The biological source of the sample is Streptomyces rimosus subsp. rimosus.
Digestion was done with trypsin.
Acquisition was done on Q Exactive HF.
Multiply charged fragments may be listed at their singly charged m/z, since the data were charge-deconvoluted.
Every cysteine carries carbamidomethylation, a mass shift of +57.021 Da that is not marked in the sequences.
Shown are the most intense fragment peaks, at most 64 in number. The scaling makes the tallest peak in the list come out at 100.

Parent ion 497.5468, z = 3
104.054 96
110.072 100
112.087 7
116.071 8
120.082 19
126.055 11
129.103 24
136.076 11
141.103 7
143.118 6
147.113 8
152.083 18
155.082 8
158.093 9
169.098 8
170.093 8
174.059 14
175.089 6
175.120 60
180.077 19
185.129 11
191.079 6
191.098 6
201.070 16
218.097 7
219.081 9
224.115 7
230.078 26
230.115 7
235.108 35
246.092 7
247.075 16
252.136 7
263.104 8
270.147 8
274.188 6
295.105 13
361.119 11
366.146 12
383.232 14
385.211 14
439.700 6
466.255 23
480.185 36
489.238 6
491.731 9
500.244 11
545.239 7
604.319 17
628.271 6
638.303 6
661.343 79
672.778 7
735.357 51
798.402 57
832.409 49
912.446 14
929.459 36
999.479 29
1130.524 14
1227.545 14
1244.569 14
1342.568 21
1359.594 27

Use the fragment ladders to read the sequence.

In neutral form, the 3+ precursor at m/z 497.5468 has a mass of 1489.619 Da.

Stepping through the y ions from the C-terminus, beginning from water plus a proton (19.018):
y1 175.120: +156.102 = R
y2 274.188: +99.068 = V
y ion 604.319: +330.131 = unidentified residues
y ion 661.343: +57.024 = G
y ion 798.402: +137.059 = H
y ion 912.446: +114.044 = N
y ion 999.479: +87.033 = S
y ion 1130.524: +131.045 = M
y ion 1244.569: +114.045 = N
y ion 1359.594: +115.025 = D
Intact peptide (MH+) less the final y ion: 131.03 = M

b series, N-terminal residue first, counted from a proton (1.007):
b2 247.075: +246.068 = possibly D + M (order not shown)
b3 361.119: +114.044 = N

So far the sequence reads MDNMSNHG[330.131]VR, with masses in place of the unread parts.

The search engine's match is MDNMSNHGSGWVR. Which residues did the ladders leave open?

The gap of 330.131 is SGW, calculated 330.133.
The whole peptide comes to 1489.619 Da, against 1489.619 measured.

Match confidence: very high, 99%
Assigned peaks: y1+ = 175.120; y2+ = 274.188; y5+ = 604.319; y6+ = 661.343; y7+ = 798.402; y8+ = 912.446; y9+ = 999.479; y9++ = 500.244; y10+ = 1130.524; y11+ = 1244.569; y12+ = 1359.594; b2+ = 247.075; b3+ = 361.119; y1-NH3+ = 158.093; y9-NH3++ = 491.731; y11-NH3+ = 1227.545; y12-NH3+ = 1342.568; a2+ = 219.081; internal-NM-CO = 218.097; internal-DN = 230.078; internal-NM = 246.092; imm. M = 104.054; imm. H = 110.072; imm. R-NH3 = 112.087